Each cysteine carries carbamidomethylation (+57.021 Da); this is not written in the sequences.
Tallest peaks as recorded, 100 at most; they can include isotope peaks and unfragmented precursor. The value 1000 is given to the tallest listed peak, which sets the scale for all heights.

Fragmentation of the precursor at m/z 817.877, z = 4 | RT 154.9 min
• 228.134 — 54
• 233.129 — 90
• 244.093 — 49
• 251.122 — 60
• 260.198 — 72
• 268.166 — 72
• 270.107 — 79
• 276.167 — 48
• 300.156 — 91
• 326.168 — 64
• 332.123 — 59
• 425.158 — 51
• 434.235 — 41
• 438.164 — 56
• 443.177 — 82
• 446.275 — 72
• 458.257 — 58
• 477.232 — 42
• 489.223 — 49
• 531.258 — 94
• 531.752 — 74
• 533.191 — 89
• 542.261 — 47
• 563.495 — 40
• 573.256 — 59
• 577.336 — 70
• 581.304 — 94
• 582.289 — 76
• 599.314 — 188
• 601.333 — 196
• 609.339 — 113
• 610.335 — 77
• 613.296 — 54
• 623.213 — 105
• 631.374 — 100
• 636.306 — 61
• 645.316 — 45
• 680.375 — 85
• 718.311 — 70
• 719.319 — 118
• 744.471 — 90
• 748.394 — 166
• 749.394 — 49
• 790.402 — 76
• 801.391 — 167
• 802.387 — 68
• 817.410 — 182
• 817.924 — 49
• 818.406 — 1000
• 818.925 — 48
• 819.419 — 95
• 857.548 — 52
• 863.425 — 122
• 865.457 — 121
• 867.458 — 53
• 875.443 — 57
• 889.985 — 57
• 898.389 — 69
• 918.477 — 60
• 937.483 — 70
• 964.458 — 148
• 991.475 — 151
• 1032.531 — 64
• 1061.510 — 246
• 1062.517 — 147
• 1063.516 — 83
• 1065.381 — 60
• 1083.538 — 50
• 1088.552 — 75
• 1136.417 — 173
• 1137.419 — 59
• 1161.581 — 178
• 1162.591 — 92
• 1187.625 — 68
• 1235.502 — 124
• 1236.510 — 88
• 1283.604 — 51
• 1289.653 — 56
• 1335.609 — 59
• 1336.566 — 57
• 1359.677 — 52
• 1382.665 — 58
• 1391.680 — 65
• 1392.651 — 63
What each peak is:
260.198: y2
446.275: y3
609.339: y4
680.375: y5
865.457: y7
623.213: b5
1065.381: b9
1136.417: b10
1235.502: b11
251.122: a2
1137.419: b10 isotope
1236.510: b11 isotope
Match: MFNDDPETDAVVMIGEIGGPDEANAAYWIK (confidence 90%)
Mods: none; Formula: C144H214N34O49S2; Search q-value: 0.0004; From protein: Succinate--CoA ligase [ADP-forming] subunit alpha (sucD, Q1LR70); Position in protein: 199-228; Precursor neutral mass: 3267.479 Da
Looks chimeric with: NLLGFYEAGDLVGIQDFPEVTR [z=3] - b2 228.134, y2 276.167, y5 601.333, y6 748.394, y7 863.425, y10 1161.581

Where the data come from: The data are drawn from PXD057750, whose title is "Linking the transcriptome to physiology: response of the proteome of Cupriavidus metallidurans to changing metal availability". The biological material was derived from Cupriavidus metallidurans CH34. Experimental condition: medium: Tris-buffered mineral salt medium with sodium gluconate. The proteins had been digested by trypsin. Instrument = Orbitrap Exploris 480; fragmentation = HCD.